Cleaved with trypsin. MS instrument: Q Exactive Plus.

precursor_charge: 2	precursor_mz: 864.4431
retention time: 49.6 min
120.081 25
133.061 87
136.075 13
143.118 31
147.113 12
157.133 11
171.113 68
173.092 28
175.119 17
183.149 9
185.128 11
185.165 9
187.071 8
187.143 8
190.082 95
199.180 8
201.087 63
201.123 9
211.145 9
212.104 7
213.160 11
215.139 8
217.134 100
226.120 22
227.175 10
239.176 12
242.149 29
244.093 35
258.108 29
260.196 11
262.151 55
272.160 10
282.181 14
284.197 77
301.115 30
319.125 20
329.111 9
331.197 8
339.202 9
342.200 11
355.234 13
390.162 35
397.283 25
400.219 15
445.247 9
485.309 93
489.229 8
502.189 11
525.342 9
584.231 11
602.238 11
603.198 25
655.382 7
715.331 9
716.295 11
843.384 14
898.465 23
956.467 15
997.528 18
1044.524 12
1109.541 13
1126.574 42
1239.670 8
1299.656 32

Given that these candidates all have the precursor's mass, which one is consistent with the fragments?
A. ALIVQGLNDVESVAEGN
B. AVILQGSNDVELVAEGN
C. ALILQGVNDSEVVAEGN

Option B. The number of matched b and y ions is 9 for A, 13 for B and 7 for C.

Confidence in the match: 99%
Fragment annotation: 133.061: y(1)+ | 143.118: a(2)+ | 171.113: b(2)+ | 190.082: y(2)+ | 258.108: int(AEG) | 284.197: b(3)+ | 301.115: y(3)-H2O+ | 319.125: y(3)+ | 342.200: int(VEL) | 355.234: int(ILQ) | 390.162: y(4)+ | 397.283: b(4)+ | 489.229: y(5)+ | 525.342: b(5)+ | 898.465: b(9)+ | 997.528: b(10)+ | 1109.541: b(11)-NH3+ | 1126.574: b(11)+ | 1239.670: b(12)+